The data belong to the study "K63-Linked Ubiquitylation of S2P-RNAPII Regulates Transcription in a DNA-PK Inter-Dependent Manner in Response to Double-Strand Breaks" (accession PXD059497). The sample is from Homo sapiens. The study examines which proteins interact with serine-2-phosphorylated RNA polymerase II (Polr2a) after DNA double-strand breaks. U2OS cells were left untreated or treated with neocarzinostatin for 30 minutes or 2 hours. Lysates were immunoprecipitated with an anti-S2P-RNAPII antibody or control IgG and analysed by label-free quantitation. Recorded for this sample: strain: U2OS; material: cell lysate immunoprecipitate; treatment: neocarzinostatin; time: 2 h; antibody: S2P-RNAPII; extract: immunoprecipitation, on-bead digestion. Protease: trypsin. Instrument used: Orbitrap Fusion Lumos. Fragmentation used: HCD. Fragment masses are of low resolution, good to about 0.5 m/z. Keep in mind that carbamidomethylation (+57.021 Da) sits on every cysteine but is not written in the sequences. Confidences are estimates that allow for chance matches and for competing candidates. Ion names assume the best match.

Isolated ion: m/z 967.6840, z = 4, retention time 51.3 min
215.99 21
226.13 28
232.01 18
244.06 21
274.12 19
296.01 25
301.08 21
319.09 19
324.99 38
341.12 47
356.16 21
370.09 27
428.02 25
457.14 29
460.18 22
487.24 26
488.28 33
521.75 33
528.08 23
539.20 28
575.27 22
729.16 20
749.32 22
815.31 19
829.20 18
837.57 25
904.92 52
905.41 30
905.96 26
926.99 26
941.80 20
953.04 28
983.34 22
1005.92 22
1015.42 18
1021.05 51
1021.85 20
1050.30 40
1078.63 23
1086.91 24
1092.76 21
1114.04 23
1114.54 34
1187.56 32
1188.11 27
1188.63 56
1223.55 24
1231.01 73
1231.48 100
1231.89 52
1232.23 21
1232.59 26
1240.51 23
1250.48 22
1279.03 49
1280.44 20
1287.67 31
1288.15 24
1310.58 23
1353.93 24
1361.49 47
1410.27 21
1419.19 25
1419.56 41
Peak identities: [(1231.48, "y22++"), (904.92, "y16++"), (1361.49, "y24++"), (1050.30, "y28+++"), (1187.56, "y21++"), (1287.67, "y23++"), (487.24, "y9++"), (1223.55, "y11"), (1114.04, "y20++"), (1310.58, "y12"), (1005.92, "y18++"), (749.32, "y7"), (301.08, "b4-H2O or y3-H2O"), (244.06, "b3-H2O"), (319.09, "b4 or y3"), (1015.42, "b11-NH3 or y27-H2O+++")]
Sequences that fit:
1. SSSGSSVQSPQDFLSFTDSDLRNDSYSHSQQSSATK - 90%
Formula: C159H243N47O66; Precursor error: -0.9 ppm; Intensity explained: 28%